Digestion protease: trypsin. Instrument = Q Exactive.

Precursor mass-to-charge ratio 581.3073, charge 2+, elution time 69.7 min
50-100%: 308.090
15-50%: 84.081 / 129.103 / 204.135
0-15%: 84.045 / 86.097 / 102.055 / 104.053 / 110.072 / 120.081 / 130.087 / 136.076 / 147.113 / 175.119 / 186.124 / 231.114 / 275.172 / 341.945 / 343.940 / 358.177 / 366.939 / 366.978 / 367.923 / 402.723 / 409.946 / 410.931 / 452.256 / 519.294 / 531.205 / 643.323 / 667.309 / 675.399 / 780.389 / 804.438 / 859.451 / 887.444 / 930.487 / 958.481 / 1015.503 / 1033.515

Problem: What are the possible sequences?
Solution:
1. (pyro)-QFVERPFAGK, 99%

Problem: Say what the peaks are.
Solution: 84.05: a1 | 84.08: immonium K-NH3 | 102.06: immonium E | 120.08: immonium F | 129.10: y1-H2O | 130.09: y1-NH3 | 147.11: y1 | 186.12: y2-H2O | 204.14: y2 | 231.11: a2 | 275.17: y3 | 358.18: b3 | 402.72: y7²⁺ | 452.26: y8²⁺ | 519.29: y5 | 643.32: b5 | 675.40: y6 | 804.44: y7 | 859.45: a7 | 887.44: b7 | 930.49: a8 | 958.48: b8 | 1015.50: b9

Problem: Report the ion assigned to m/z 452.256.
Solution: m/z 452.256, ion y8²⁺, the last 8 residues (VERPFAGK), charge 2+.